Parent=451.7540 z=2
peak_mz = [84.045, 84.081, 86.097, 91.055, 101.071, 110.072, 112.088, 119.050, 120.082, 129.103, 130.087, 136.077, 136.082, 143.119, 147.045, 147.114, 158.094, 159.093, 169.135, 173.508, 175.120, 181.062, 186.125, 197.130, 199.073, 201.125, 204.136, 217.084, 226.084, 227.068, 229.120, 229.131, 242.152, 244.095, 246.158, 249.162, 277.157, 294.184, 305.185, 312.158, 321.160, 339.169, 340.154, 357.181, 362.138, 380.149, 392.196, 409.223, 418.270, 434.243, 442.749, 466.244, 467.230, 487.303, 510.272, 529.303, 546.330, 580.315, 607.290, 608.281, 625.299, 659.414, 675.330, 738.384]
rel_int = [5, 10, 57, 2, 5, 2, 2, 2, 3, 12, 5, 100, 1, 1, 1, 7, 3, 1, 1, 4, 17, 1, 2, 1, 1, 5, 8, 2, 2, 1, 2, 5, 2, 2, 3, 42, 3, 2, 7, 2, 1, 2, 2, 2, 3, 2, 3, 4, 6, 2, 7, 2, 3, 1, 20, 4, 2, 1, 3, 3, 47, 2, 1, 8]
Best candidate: QDLQLTGK
Match confidence: near certain, 99%
Close rivals: none
Modified residues: none; Molecular formula: C38H67N11O14; Precursor error: +7.3 ppm; Backbone bonds with an ion: 6 of 7; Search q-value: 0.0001; Order not fixed by the main ion series: Q1-D2
Identified fragments: 86.097: imm L/I; 129.103: y1-H2O+; 84.081: imm K-NH3; 204.136: y2+; 738.384: b7-H2O+; 305.185: y3+; 442.749: precursor-H2O++; 147.114: y1+; 418.270: y4+; 130.087: y1-NH3+; 101.071: a1+; 201.125: y4-NH3++; 84.045: imm Q-NH3; 529.303: y5-NH3+; 467.230: b4-H2O+; 340.154: b3-NH3+; 226.084: b2-H2O+; 546.330: y5+; 659.414: y6+; 186.125: y2-H2O+; 357.181: b3+; 244.095: b2+; 339.169: b3-H2O+; 227.068: b2-NH3+; 580.315: b5-H2O+

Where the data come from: Sample from Saccharomyces cerevisiae. Sample conditions: method: nano C18 LC, Orbitrap Fusion DDA, label-free. Digestion of the proteins employed trypsin. Fragmentation | HCD.